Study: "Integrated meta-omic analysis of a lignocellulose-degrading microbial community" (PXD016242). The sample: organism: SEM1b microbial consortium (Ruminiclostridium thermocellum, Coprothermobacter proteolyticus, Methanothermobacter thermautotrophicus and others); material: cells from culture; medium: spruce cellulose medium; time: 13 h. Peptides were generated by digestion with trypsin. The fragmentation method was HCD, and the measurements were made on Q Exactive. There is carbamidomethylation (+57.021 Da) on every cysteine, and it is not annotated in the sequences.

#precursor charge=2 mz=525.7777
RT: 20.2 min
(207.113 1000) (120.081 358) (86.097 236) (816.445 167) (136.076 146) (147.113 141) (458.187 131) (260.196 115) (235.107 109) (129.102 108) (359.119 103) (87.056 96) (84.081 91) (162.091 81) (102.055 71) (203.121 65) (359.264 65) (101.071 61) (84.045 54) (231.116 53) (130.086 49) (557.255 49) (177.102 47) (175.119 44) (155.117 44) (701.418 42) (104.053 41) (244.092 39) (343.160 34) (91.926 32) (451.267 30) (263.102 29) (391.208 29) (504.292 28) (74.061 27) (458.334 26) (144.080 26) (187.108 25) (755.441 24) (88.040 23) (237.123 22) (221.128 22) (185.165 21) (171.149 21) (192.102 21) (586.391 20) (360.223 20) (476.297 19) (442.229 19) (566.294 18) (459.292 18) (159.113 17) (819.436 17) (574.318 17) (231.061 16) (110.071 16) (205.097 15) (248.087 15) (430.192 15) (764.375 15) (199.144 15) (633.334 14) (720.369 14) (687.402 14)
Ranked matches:
  SFDDQVVLK (99%)
Chemical formula: C47H75N11O16
Monoisotopic mass: 1049.5393 Da
Precursor mass error: +1.4 ppm
Matched intensity: 70%
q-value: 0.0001
Protein's organism: Acetivibrio thermocellus
Observed mass: 1049.541 Da
Ion assignments: 207.113 = a2; 120.081 = imm(F); 86.097 = imm(L/I); 816.445 = y7; 147.113 = y1; 458.187 = int(DDQV); 260.196 = y2; 235.107 = b2; 129.102 = y1-H2O; 359.119 = int(DDQ); 84.081 = imm(K-NH3); 359.264 = y3; 101.071 = imm(Q); 84.045 = imm(Q-NH3); 130.086 = y1-NH3; 701.418 = y6; 244.092 = int(DQ); 343.160 = int(DQV); 263.102 = int(FD); 458.334 = y4; 88.040 = imm(D); 171.149 = int(VV-CO); 586.391 = y5; 442.229 = int(DQVV); 231.061 = int(DD); 199.144 = int(VV)